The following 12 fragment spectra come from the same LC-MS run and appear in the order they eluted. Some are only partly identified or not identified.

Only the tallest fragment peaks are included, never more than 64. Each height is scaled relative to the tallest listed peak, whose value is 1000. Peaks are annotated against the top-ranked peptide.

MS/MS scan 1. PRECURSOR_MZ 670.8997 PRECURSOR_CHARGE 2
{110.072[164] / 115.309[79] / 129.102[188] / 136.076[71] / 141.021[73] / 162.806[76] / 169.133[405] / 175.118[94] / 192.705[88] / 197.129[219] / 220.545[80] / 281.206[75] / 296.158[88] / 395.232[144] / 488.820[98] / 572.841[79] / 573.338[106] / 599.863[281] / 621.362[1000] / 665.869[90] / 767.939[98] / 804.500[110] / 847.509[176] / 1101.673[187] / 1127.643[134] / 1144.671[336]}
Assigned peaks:
175.118,y1 +R
847.509,y7
1144.671,y10 +PTV
572.841,y10++
621.362,y11++ +P
197.129,b2 +VP
395.232,b4 +PT
1127.643,y10-NH3
169.133,a2
573.338,y10++ 13C
Rank 1: VPPTVTSTVLK(+43.01)R, very low

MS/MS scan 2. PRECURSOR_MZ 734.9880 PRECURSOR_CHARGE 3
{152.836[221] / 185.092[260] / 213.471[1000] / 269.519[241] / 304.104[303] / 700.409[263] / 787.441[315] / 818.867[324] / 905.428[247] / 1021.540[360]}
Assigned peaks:
700.409,y6
787.441,y7 +S
1021.540,y9 +FS
818.867,y14++
Rank 1: C(+57.02)SFTAAC(+57.02)C(+57.02)SHFSSVLAQNR, low

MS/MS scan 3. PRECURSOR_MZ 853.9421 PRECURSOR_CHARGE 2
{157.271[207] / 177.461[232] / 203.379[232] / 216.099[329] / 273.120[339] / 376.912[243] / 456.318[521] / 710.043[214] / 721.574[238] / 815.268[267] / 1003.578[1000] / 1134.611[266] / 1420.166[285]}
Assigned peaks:
456.318,y4
1003.578,y9
1134.611,y10 +M
216.099,b2 +SQ
273.120,b3 +G
Rank 1: SQGATQMPLYSSPIVK, fairly high

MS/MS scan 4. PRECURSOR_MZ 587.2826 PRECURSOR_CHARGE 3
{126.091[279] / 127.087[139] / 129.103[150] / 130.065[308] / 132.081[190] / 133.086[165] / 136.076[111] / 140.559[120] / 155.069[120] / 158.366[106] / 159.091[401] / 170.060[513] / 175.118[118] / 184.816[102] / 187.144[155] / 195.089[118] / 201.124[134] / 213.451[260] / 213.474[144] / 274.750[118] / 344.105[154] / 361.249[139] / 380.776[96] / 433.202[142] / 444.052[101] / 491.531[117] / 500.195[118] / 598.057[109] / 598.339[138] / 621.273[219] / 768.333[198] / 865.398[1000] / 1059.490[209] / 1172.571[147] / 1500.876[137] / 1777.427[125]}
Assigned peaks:
175.118,y1 +R
621.273,y6
768.333,y7 +F
865.398,y8 +P
433.202,y8++
1059.490,y10 +GH
1172.571,y11 +L
159.091,imm(W)
Rank 1: WGGSLSLGHPFGATGC(+57.02)R, fairly high

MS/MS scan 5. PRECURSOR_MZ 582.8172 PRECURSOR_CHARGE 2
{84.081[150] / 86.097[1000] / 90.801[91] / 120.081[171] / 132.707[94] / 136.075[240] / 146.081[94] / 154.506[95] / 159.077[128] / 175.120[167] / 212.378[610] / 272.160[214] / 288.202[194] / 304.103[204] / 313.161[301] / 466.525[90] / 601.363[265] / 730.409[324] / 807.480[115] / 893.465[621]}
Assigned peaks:
175.120,y1 +R
288.202,y2 +L
601.363,y5 +ALE
730.409,y6 +E
893.465,y7 +Y
159.077,b2 +TG
272.160,b3 +I
86.097,imm(L/I)
136.075,imm(Y)
Rank 1: TGIYEALELR, high

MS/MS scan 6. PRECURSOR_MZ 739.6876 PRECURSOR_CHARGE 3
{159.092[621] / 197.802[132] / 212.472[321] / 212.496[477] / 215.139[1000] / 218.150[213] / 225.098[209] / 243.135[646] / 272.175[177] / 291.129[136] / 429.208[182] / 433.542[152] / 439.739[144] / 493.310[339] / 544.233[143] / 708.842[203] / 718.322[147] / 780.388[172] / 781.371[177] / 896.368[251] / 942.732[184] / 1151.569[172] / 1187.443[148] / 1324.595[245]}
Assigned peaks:
218.150,y2 +AK
243.135,b2 +IE
429.208,b3 +W
1324.595,b11
215.139,a2
225.098,int. SH
159.092,imm(W)
Rank 1: IEWLESHQDADIEDFK(+42.01)AK picked at isotope +1, low

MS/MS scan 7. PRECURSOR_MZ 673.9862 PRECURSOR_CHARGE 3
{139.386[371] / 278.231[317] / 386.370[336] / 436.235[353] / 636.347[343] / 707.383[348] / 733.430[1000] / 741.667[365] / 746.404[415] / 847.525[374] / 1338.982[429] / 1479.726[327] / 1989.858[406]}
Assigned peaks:
436.235,y3 +NFR
636.347,y5 +SL
707.383,y6 +A
Rank 1: C(+57.02)PGAQLC(+57.02)TVYYASLNFR, low

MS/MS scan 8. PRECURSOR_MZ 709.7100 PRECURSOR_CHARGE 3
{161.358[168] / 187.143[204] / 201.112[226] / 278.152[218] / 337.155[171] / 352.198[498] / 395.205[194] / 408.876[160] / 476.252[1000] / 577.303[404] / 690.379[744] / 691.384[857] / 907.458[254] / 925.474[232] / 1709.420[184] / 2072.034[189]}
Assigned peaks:
278.152,y2 +MK
476.252,y4 +PT
577.303,y5 +T
690.379,y6 +L
352.198,b3 +TLH
691.384,b6 +PEL
925.474,b8 +FS
907.458,b8-H2O
187.143,a2
Rank 1: TLHPELFSIDNGLLTPTMK, fairly high

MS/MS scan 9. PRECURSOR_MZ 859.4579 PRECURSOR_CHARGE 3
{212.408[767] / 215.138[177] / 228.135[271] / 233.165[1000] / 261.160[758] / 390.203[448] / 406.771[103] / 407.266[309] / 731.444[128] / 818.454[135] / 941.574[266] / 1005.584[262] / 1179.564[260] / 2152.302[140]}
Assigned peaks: no ion series assigned
Rank 1: not identified

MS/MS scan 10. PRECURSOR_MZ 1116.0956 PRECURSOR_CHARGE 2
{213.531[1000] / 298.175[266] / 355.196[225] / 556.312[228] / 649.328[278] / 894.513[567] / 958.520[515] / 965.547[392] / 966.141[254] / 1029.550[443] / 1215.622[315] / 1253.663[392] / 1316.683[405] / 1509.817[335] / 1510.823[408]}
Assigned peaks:
958.520,y10
1029.550,y11 +A
1215.622,y12 +W
1316.683,y13 +T
894.513,y10-CH4SO
965.547,y11-CH4SO
1509.817,y16-CH4SO
1510.823,y16-CH4SO 13C
Rank 1: TLQTTISAVTWAPAAVLGM(+15.99)AGR, low

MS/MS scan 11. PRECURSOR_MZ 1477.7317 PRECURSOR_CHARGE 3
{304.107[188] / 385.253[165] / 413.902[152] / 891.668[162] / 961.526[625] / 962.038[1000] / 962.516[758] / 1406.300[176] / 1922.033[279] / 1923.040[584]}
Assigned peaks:
961.526,y7
1923.040,y16
962.038,y16++
Rank 1: SYAAYALKTWAHC(+57.02)M(+15.99)SYSNSALNPLLYAFLGSHFRQAFR picked at isotope +2, low or SYAAYALKTWAHC(+57.02)M(+15.99)SYSNSALN(+0.98)PLLYAFLGSHFRQAFR picked at isotope +1, very low
The 1 Da shift has two readings: isotope or deamidation.

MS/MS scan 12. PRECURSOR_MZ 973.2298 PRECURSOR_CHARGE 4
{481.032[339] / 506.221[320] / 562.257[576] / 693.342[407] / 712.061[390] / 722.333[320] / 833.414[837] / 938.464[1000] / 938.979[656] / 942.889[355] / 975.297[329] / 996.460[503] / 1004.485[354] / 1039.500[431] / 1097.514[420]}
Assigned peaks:
562.257,y5
833.414,y8 +GLT
996.460,y9 +Y
1097.514,y10 +T
722.333,y13++ +FAQ
693.342,b12++
938.464,b16++
1039.500,b18++ +MA
Rank 1: HPLTFDVNNPLHLDYVMAAANLFAQTYGLTGSQDR, low

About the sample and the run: Species of origin: Homo sapiens. The sample: strain: SGBS; material: differentiating adipocytes (cells); treatment: adipogenic differentiation; extract: acetyl-lysine immunoaffinity enriched peptides. The proteins were cleaved with trypsin. Mass spectrometer: Q Exactive HF.